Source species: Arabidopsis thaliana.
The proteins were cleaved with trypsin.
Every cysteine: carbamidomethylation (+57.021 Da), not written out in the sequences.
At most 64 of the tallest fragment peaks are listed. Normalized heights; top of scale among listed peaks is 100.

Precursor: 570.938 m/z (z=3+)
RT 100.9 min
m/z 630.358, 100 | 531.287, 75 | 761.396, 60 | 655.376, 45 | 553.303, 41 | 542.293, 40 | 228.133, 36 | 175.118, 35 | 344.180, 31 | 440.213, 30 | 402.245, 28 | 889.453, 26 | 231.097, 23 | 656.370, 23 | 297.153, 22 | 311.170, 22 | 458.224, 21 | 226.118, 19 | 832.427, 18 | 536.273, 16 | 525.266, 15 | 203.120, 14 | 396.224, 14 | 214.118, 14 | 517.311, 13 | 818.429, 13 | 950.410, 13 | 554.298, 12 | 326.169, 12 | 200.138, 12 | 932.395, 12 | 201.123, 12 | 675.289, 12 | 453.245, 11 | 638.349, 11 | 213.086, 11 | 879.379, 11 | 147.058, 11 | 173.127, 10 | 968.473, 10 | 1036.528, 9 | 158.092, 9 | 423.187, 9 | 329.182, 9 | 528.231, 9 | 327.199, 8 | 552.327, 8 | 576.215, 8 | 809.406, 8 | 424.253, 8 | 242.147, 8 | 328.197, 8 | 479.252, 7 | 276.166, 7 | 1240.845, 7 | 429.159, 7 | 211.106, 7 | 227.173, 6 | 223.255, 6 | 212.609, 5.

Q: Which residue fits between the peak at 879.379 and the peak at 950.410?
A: Taking the difference yields 71.031, in agreement with alanine (A), residue mass 71.037.

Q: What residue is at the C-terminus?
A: Arginine (R).

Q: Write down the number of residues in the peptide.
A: Peptide length = 15 residues.

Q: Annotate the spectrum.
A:
m/z 175.118: y1
m/z 402.245: y3
m/z 531.287: y4
m/z 630.358: y5
m/z 761.396: y6
m/z 832.427: y7
m/z 889.453: y8
m/z 1036.528: y9
m/z 201.123: b2
m/z 675.289: b6
m/z 879.379: b8
m/z 950.410: b9
m/z 158.092: y1-NH3
m/z 528.231: b5-H2O
m/z 932.395: b9-H2O
m/z 173.127: a2

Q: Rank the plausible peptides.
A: {"VTESEEFGAMVENLR": "99%"}

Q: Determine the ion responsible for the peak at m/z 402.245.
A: m/z 402.245 is assigned as y3, that is, the last 3 residues (NLR), charge 1+.